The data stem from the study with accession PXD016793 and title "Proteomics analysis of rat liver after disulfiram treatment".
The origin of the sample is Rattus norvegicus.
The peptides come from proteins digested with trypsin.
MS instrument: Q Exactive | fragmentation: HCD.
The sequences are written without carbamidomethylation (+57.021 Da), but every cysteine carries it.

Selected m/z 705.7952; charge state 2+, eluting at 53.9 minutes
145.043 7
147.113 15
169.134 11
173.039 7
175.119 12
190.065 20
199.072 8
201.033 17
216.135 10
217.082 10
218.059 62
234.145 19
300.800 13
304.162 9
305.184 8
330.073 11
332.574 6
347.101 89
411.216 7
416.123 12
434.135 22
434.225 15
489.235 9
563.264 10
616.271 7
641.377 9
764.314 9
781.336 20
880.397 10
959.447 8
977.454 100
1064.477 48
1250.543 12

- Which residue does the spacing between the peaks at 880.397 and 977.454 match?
  Taking the difference yields 97.057, in agreement with proline (P), residue mass 97.053.

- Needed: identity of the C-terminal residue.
  Residue: lysine (K).

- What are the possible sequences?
  CGESPVW(+31.99)EEASK (0.90)

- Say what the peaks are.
  147.113 is y1+, 234.145 is y2+, 305.184 is y3+, 434.225 is y4+, 563.264 is y5+, 781.336 is y6+, 880.397 is y7+, 977.454 is y8+, 489.235 is y8++, 1064.477 is y9+, 1250.543 is y11+, 218.059 is b2+, 347.101 is b3+, 434.135 is b4+, 216.135 is y2-H2O+, 764.314 is y6-NH3+, 959.447 is y8-H2O+, 416.123 is b4-H2O+, 190.065 is a2+, 199.072 is internal ES-H2O, 217.082 is internal ES

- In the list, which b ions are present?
  b2, b3 and b4.

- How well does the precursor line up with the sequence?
  That is an error of -0.8 ppm, since the calculated m/z is 705.7957.